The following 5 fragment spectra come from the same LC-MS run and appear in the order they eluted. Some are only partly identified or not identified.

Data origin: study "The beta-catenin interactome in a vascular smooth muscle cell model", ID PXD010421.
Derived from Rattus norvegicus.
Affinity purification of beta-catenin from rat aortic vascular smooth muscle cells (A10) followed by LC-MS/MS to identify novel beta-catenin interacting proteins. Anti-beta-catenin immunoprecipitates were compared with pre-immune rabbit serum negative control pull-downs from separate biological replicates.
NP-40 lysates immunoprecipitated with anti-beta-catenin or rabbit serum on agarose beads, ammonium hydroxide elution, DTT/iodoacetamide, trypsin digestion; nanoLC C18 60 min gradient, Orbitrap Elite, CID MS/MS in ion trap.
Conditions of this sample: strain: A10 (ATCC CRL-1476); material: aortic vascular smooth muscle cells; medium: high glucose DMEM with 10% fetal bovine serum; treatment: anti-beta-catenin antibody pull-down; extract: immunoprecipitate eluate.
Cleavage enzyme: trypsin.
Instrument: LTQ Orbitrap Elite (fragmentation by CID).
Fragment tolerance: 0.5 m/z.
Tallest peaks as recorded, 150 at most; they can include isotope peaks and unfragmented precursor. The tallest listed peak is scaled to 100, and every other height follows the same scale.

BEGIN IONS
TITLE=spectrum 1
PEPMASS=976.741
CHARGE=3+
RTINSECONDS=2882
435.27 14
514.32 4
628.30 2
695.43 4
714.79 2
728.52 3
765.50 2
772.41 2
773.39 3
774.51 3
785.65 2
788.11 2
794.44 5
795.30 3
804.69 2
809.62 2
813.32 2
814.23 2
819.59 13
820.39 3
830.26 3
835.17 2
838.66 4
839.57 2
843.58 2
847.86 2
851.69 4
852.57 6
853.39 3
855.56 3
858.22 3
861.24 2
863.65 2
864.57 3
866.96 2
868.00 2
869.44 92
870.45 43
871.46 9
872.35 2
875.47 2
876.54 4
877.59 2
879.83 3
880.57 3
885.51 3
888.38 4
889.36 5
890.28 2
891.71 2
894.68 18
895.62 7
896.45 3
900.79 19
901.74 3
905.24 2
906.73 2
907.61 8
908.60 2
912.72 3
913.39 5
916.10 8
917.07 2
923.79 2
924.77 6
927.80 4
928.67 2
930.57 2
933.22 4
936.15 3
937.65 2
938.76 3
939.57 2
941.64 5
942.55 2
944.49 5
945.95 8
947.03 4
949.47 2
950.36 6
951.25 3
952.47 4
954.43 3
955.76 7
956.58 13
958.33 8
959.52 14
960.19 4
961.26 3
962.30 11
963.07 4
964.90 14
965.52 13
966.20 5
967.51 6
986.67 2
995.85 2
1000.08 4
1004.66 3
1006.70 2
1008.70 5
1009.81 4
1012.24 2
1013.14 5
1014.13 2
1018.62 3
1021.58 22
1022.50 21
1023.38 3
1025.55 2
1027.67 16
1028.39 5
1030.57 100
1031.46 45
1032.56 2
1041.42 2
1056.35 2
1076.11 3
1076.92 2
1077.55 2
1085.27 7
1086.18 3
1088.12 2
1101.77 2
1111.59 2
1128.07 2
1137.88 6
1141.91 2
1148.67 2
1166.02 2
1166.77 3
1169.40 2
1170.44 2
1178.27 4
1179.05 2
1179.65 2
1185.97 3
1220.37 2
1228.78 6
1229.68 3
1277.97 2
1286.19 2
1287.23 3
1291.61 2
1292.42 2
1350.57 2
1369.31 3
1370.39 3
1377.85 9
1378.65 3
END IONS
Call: NDQDTWDYTNPNLSGQGDPGSNPNKR, carrying a calcium ion in place of two protons (+37.947 Da) at an undetermined site [tentative]
Fragment annotation: y4 514.32, y5 +N 628.30, y7 +GS 772.41, y8 +P 869.44, y8²⁺ 435.27, y10 +GD 1041.42, y24³⁺ 900.79, b7 913.39, b18²⁺ 1030.57, b25²⁺ 1377.85, b18-H2O²⁺ 1021.58, y16²⁺ or y22³⁺ 819.59, y8+i 870.45

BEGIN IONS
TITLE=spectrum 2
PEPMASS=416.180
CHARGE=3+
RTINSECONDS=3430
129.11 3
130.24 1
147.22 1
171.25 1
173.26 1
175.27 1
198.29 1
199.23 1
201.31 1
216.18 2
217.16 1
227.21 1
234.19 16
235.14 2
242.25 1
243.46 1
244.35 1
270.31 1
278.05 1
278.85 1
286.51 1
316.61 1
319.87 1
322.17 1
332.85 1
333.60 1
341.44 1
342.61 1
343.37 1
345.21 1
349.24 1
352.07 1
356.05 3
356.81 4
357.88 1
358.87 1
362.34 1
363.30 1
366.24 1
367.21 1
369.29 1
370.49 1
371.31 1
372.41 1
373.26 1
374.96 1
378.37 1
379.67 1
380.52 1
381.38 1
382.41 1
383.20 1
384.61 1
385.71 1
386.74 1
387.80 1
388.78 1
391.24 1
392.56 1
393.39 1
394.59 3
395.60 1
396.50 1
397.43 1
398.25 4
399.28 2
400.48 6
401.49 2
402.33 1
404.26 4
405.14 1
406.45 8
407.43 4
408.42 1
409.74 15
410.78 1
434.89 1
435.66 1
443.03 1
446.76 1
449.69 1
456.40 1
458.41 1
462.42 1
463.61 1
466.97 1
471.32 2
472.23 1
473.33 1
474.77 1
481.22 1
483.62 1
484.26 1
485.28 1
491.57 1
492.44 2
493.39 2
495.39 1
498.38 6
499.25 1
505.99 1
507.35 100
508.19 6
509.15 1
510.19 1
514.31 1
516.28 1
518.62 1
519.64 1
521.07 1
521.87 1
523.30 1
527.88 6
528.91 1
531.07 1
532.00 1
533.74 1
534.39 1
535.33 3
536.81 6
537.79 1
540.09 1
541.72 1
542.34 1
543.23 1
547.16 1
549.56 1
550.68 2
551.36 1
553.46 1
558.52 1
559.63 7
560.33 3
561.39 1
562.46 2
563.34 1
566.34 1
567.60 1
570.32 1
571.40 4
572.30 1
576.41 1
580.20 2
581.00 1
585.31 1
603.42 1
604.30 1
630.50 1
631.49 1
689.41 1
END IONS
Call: not identified

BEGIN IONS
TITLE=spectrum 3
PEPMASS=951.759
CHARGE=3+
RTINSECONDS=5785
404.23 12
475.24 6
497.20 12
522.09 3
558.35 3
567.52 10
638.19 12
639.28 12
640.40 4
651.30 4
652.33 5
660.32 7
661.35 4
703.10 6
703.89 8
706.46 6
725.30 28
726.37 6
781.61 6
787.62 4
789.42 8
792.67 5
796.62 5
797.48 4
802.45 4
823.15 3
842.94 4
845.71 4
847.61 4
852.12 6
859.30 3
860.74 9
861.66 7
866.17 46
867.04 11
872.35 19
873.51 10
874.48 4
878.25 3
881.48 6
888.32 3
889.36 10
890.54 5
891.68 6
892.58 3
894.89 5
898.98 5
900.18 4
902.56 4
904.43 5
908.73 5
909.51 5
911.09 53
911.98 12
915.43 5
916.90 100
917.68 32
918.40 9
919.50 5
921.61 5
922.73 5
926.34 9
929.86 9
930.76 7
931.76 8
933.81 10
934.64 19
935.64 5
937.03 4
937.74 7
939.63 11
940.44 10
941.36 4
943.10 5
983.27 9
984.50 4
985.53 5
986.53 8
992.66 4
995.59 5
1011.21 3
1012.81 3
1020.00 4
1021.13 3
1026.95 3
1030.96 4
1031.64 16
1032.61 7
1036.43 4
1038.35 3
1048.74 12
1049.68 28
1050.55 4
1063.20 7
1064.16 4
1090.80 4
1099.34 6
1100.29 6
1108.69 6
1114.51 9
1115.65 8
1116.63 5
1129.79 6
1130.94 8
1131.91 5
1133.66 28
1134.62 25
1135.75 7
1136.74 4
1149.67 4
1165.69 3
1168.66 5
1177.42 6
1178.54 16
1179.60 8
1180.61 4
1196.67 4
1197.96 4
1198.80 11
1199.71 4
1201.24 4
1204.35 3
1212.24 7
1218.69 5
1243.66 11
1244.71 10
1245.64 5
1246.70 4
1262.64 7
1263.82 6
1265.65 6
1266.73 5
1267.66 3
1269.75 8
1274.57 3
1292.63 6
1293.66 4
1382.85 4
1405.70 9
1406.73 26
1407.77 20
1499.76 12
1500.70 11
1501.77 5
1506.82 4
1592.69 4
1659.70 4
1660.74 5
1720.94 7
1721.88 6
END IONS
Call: unassigned

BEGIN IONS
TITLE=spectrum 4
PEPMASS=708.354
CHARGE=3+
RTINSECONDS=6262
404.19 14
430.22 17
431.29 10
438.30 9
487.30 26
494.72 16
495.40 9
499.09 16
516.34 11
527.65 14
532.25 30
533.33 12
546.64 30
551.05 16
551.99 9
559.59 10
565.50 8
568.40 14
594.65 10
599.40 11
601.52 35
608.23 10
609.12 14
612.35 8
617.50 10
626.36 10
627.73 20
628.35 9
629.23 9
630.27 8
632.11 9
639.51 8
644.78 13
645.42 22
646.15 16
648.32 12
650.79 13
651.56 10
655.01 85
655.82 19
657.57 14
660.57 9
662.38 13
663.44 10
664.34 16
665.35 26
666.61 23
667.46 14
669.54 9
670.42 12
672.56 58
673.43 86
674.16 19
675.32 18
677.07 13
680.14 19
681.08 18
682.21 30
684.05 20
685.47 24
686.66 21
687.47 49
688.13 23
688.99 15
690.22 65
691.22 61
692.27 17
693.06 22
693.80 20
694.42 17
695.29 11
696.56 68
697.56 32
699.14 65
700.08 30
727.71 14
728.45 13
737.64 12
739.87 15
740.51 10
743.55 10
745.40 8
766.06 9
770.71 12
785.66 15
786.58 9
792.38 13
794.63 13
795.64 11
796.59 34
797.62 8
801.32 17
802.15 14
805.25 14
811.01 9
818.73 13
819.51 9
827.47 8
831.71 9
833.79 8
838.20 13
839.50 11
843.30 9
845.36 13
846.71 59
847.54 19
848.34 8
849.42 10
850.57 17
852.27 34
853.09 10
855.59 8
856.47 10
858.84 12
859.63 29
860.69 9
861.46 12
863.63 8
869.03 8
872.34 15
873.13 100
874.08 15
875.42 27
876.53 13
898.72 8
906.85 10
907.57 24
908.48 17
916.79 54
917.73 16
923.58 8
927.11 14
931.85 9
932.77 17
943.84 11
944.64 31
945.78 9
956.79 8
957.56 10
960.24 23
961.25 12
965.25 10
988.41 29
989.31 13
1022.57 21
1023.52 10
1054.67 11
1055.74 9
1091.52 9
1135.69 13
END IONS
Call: (cam)-TTQVPQYILDDFIQNDR [doubtful]
Fragment annotation: y3 +NDR 404.19, y4 +Q 532.25, y5 +I 645.42, y6 +F 792.38, y7 +D 907.57, y9²⁺ +LD 568.40, b4 487.30, b7 +PQY 875.42, b8 +I 988.41, b13²⁺ 796.59, y4+i 533.33, b7+i 876.53, y7+i 908.48, b8+i 989.31

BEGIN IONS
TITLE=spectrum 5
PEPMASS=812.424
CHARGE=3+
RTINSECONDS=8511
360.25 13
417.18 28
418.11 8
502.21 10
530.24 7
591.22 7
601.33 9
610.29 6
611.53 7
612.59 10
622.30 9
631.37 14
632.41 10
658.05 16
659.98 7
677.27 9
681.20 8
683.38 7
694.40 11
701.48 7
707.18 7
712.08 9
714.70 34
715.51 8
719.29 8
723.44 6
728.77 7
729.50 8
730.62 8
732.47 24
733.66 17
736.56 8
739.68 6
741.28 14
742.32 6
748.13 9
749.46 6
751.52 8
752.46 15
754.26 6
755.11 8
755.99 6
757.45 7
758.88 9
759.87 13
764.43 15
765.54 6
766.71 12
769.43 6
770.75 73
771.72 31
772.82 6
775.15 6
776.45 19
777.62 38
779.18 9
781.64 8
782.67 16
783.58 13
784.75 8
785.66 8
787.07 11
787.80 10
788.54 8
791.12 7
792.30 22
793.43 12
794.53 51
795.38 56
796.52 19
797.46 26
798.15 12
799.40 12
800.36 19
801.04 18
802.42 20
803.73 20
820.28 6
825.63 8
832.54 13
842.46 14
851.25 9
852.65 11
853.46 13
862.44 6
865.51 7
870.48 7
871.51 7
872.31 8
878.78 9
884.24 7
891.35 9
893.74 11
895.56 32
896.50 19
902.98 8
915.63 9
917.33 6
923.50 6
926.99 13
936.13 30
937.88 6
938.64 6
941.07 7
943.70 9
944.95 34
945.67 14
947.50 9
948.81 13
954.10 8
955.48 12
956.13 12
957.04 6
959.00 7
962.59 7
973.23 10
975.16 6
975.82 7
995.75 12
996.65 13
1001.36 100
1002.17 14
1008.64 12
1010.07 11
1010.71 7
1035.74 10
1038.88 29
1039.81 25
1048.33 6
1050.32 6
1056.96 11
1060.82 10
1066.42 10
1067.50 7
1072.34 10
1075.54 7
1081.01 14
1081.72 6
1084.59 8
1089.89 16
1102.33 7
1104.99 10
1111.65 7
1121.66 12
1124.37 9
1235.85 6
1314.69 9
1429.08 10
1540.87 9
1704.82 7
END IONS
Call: (cam)-LSEDVGALIQC(cam)ALLYTTIGGQR [leaning]
Fragment annotation: y3 +GQR 360.25, y4 +G 417.18, y5 +I 530.24, y6 +T 631.37, y7 +T 732.47, y8 +Y 895.56, y9 +L 1008.64, y10 +L 1121.66, y12²⁺ +C(cam)A 677.27, y13²⁺ +Q 741.28, y14²⁺ +I 797.46, y20²⁺ 1089.89, b4 502.21, b5 +V 601.33, b7 +GA 729.50, b8 +L 842.46, b9 +I 955.48, b11²⁺ +QC(cam) 622.30, b12 +A 1314.69, b12²⁺ 658.05, b13²⁺ +L 714.70, b14 +L 1540.87, b14²⁺ 770.75, b15²⁺ +Y 852.65, b16²⁺ +T 902.98, b18²⁺ +TI 1010.07, b19²⁺ +G 1038.88, b17-H2O²⁺ 944.95, b18-H2O²⁺ 1001.36, y4+i 418.11, y8+i 896.50